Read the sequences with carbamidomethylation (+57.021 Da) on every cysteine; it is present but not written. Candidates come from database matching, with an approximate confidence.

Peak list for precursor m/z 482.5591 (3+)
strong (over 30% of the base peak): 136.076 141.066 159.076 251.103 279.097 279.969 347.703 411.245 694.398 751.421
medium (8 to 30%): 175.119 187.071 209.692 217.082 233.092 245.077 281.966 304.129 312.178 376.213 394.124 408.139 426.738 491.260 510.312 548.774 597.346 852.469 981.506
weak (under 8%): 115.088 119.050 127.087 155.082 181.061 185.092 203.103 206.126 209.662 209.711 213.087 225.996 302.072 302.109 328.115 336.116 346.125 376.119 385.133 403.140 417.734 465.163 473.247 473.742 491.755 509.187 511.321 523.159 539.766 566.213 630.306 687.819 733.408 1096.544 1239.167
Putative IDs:
#1 ADYDETGPSVVHR - confident
Modified residues: none
Calculated mass: 1444.6583 Da
Precursor error: -1.9 ppm
Intensity explained: 80%
Cleavages seen: 12 of 12
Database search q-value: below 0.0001
Observed mass: 1444.655 Da
Order not shown by the fragments: none
Identified fragments:
  127.09 int. GP-CO
  136.08 Y immonium
  155.08 int. GP
  159.08 a2+
  175.12 y1+
  185.09 int. PS
  187.07 b2+
  206.13 y3++
  217.08 int. DE-CO
  245.08 int. DE
  251.10 int. DY-CO
  279.10 int. DY
  312.18 y2+
  328.12 int. DET-H2O
  346.13 int. DET
  347.70 y6++
  376.21 y7++
  394.12 int. DYD
  408.14 int. YDE
  411.25 y3+
  417.73 y8-H2O++
  426.74 y8++
  465.16 b4+
  491.26 y9++
  509.19 int. YDET
  510.31 y4+
  539.77 y10-H2O++
  548.77 y10++
  597.35 y5+
  630.31 y11++
  687.82 y12++
  694.40 y6+
  733.41 y7-H2O+
  751.42 y7+
  852.47 y8+
  981.51 y9+
  1096.54 y10+

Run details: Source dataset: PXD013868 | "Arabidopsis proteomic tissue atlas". The sample is from Arabidopsis thaliana. Tissues homogenized, trypsin digested; full proteome fractionated by hydrophilic strong anion exchange (24 fractions), phosphopeptides IMAC-enriched and basic RP fractionated; native SEC (Superose 6, 80 fractions); DDA on Q Exactive HF. Sample details: strain: Columbia-0; genotype: wild type. Digestion protease: trypsin. Which instrument and fragmentation? Q Exactive HF and HCD.